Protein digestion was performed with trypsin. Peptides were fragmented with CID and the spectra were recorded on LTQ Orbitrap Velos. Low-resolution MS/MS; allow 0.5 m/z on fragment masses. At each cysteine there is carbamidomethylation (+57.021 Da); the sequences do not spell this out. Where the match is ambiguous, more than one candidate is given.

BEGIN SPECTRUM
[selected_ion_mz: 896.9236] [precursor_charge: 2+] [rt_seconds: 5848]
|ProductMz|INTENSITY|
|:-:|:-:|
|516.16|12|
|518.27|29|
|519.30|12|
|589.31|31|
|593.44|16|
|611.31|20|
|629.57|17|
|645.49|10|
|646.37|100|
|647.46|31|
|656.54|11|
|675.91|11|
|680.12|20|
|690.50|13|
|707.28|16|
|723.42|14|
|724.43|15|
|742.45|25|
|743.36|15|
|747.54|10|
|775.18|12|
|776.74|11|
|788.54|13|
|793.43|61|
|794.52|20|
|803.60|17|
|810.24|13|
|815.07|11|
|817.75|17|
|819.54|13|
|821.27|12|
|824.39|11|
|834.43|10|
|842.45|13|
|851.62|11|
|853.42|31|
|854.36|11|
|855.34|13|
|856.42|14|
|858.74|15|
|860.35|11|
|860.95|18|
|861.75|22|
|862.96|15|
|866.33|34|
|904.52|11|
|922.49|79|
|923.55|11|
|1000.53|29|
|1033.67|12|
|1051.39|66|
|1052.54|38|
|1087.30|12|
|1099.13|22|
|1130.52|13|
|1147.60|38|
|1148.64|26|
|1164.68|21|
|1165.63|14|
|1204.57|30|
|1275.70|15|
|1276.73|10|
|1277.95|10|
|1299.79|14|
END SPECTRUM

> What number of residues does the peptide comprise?
Number of residues: 17.

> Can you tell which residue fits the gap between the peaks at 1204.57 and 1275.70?
Peak-to-peak difference 71.13; matches alanine (A), residue mass 71.04.

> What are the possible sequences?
{"DALTDLLEEFGANDGGR": 0.99}

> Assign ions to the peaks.
y5 (518.27), y6 (589.31), y7 (646.37), y8 (793.43), y9 (922.49), y10 (1051.39), y11 (1164.68), y14++ (747.54), b5 (516.16), b7 (742.45), b9 (1000.53), b10 (1147.60), b11 (1204.57), b12 (1275.70), b6-H2O (611.31), b7-H2O (724.43), b8-H2O (853.42), y5 isotope (519.30), y7 isotope (647.46), b7 isotope (743.36), y8 isotope (794.52), b8-H2O isotope (854.36), y9 isotope (923.55), y10 isotope (1052.54), b10 isotope (1148.64), y11 isotope (1165.63), b12 isotope (1276.73)

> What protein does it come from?
Purine-rich binding protein-alpha, isoform B (Pur-alpha, Q9V4D9), residues 173 to 189.